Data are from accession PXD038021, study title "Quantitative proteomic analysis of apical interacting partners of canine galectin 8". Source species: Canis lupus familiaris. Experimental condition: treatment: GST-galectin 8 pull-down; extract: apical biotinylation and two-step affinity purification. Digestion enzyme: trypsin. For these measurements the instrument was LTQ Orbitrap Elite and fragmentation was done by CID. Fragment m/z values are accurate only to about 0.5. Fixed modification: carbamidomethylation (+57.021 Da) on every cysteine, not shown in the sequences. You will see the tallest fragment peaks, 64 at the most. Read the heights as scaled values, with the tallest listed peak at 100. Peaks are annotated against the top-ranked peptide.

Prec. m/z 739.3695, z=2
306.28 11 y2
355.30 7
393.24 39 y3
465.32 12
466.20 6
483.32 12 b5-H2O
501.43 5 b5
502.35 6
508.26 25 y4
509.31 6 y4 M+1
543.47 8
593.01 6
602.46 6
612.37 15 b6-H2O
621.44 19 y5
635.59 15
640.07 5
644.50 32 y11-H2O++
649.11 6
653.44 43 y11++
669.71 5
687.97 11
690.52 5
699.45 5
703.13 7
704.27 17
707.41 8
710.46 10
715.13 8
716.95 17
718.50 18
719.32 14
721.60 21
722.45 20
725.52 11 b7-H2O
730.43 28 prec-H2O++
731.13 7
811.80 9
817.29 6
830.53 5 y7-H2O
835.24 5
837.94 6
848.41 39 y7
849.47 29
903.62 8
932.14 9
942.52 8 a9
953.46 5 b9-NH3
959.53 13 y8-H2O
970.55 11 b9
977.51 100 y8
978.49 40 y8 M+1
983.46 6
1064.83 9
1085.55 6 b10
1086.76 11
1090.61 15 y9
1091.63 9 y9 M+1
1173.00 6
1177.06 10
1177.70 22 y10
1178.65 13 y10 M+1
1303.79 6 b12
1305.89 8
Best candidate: TAQSLEINLDSMR
Confidence: almost certain, 99%
Mods: none
Calculated monoisotopic mass: 1476.7242 Da
Matched intensity: 59%
Bond coverage: 10 of 12
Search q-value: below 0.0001
Precursor neutral mass: 1476.724 Da
Order not fixed by the main ion series: T1-A2, I7-N8